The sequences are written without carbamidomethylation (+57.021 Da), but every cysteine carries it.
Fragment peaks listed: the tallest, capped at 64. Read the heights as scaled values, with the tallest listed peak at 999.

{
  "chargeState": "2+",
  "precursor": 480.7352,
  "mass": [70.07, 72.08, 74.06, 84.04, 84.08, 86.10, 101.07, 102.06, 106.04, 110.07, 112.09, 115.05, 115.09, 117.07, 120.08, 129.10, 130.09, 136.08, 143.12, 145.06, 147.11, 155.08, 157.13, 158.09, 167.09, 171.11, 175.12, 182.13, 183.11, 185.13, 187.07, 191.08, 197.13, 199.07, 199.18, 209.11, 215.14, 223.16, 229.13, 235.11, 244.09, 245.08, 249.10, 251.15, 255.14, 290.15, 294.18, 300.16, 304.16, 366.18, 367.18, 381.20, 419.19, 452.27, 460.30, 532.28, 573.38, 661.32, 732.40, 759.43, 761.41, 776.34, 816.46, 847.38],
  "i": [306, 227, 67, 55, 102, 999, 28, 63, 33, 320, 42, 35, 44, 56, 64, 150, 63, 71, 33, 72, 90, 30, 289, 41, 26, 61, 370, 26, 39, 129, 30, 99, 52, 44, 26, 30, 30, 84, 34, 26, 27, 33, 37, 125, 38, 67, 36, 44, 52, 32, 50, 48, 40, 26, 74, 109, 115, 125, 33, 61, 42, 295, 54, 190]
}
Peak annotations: 175.12 y1; 290.15 y2; 419.19 y3; 532.28 y4; 661.32 y5; 776.34 y6; 847.38 y7; 185.13 b2; 300.16 b3; 158.09 y1-NH3; 157.13 a2; 187.07 internal-AD; 245.08 internal-DE; 84.04 E-H2O immonium; 86.10 L/I immonium; 102.06 E immonium; 112.09 R-NH3 immonium
Best hit: LADELEDR
Estimated probability: 0.99
PTMs: none; Calculated mass: 959.4560 Da; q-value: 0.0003; Neutral mass: 959.456 Da; Order taken from the database: none

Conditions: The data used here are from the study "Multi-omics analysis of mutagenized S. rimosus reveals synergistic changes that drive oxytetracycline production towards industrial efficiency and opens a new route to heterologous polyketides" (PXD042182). Source species: Streptomyces rimosus subsp. rimosus. Conditions of this sample: material: cells. Protein digestion was performed with trypsin. Tandem mass spectra were obtained on Q Exactive HF. Multiply charged fragments may be listed at their singly charged m/z, since the data were charge-deconvoluted.